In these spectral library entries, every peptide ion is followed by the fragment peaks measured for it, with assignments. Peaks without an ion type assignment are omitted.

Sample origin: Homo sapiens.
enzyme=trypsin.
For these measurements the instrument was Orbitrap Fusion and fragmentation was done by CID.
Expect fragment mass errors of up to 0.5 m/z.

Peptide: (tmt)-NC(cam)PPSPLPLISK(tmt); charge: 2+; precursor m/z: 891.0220
344.2 13 b1
376.3 7 y1
463.3 20 y2
476.3 27 a2
504.3 56 b2
576.3 9 y3
639.5 25 y10(2+)
719.6 8 y11(2+)
757.5 9 a5
785.4 32 b5
786.5 46 y5
787.5 11 y5 13C
995.5 31 b7
996.6 44 y7
1083.7 14 y8
1180.9 11 y9
1277.8 100 y10
1278.7 12 y10 13C
1318.8 13 b10
1437.9 7 y11
Probability: 99%

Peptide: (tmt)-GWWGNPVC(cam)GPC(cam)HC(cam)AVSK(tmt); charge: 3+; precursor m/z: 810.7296
463.3 53 y2
562.4 38 y3
633.5 75 y4
659.5 27 b3
702.9 55 y10(2+)
801.0 88 y12(2+)
830.5 100 b5
831.6 27 b5 13C
886.6 35 y14(2+)
899.5 70 b13(2+)
909.4 28 b6-H2O
930.5 42 y6
935.0 27 b14(2+)
984.6 75 b15(2+)
1026.6 50 b7
1186.6 40 b8
1244.7 29 y9
Probability: 99%